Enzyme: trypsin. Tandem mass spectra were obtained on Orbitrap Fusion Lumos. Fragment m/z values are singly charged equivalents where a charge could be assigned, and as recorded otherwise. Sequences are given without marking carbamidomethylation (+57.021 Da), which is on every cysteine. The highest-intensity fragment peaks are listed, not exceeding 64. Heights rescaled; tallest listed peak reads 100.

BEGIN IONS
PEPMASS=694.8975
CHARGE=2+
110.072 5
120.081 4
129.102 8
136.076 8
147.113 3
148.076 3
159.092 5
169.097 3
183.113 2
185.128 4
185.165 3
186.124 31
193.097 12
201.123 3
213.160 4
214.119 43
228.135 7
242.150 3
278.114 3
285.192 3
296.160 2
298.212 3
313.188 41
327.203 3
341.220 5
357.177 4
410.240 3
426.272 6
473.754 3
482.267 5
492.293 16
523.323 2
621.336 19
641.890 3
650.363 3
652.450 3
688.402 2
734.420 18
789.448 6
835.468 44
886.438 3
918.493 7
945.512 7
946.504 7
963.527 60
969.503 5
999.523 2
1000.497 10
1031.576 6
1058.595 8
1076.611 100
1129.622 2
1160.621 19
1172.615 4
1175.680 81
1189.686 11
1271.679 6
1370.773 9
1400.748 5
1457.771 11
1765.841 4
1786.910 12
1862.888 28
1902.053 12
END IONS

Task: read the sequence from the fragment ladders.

The 2+ precursor ion, m/z 694.8975, has neutral mass 1387.780 Da.

Start at 19.018 (water plus a proton) and follow the y series from the C-terminus:
y1 185.128: +166.110 = R(+10.01)
y2 298.212: +113.084 = L/I
y4 492.293: +194.081 = a mass that would fit G + H
y5 621.336: +129.043 = E
y6 734.420: +113.084 = L/I
y7 835.468: +101.048 = T
y8 963.527: +128.059 = Q
y9 1076.611: +113.084 = L/I
y10 1175.680: +99.069 = V
Whole peptide (MH+) minus the last y ion: 213.11 = a mass that would fit G + R, or N + V

b series, N-terminal end first, starting from the mass of a proton (1.007):
b2 214.119: +213.112 = a mass that would fit G + R, or N + V
b3 313.188: +99.069 = V
b4 426.272: +113.084 = L/I

These steps get as far as [213.112 Da]VLQTLE[194.081 Da]LR[Label:13C(6)15N(4)], leaving the gaps open. L stands for leucine or isoleucine, which have the same mass.

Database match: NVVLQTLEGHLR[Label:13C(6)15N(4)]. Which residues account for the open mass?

213.112 = NV (calculated 213.111)
194.081 = GH (calculated 194.080)
Peptide mass: 1387.781 Da (calculated).

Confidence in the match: 99%
Peaks accounted for: imm. H at 110.072 | y1 at 185.128 | internal VL-CO at 185.165 | a2 at 186.124 | internal VL at 213.160 | b2 at 214.119 | internal LQ at 242.150 | a3 at 285.192 | b3-NH3 at 296.160 | y2 at 298.212 | b3 at 313.188 | internal VLQ at 341.220 | b4 at 426.272 | y8-NH3^2 at 473.754 | y8^2 at 482.267 | y4 at 492.293 | y5 at 621.336 | y6 at 734.420 | y7 at 835.468 | y8-H2O at 945.512 | y8-NH3 at 946.504 | y8 at 963.527 | y9-H2O at 1058.595 | y9 at 1076.611 | y10 at 1175.680